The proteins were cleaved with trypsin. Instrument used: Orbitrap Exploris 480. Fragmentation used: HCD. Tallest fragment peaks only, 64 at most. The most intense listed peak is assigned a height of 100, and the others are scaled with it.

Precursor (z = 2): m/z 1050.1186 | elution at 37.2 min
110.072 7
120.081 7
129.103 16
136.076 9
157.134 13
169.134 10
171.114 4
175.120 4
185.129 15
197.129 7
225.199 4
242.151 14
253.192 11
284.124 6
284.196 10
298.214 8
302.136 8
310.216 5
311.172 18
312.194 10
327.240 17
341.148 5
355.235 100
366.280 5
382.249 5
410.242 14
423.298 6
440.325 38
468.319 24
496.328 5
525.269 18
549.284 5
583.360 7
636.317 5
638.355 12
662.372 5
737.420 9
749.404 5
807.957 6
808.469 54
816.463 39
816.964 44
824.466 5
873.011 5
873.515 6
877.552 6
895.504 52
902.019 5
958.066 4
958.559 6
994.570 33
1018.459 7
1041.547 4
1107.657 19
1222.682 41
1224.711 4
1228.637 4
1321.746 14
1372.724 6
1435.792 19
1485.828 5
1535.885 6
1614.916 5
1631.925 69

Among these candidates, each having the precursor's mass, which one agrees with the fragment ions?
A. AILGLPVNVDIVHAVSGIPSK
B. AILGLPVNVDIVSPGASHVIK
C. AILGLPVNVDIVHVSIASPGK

Option B. Matched b and y fragment ions: 15 for A, 18 for B and 15 for C.

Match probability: 99%
Fragment ions: b_4+ (355.235), y_16+ (1631.925), y_8+ (808.469), y_9+ (895.504), y_16++ M+1 (816.964), y_12+ (1222.682), y_16++ (816.463), a_5+ (440.325), y_10+ (994.570), b_5+ (468.319), y_11+ (1107.657), y_14+ (1435.792), internal-PVN (311.172), internal-PVNVD (525.269), a_4+ (327.240), y_1-H2O+ (129.103), b_2+ (185.129), internal-PVNV (410.242), y_13+ (1321.746), a_2+ (157.134), internal-PVNVDI (638.355), internal-ILG (284.196), internal-PV-CO (169.134), b_3+ (298.214), internal-PV (197.129), immonium H (110.072), y_5+ (583.360), y_19++ M+1 (958.559), y_17++ M+1 (873.515), y_16-NH3++ (807.957), b_9+ (877.552), y_4+ (496.328), internal-PGASHV (549.284), y_17++ (873.011), internal-LPV (310.216), y_19++ (958.066), internal-LG (171.114)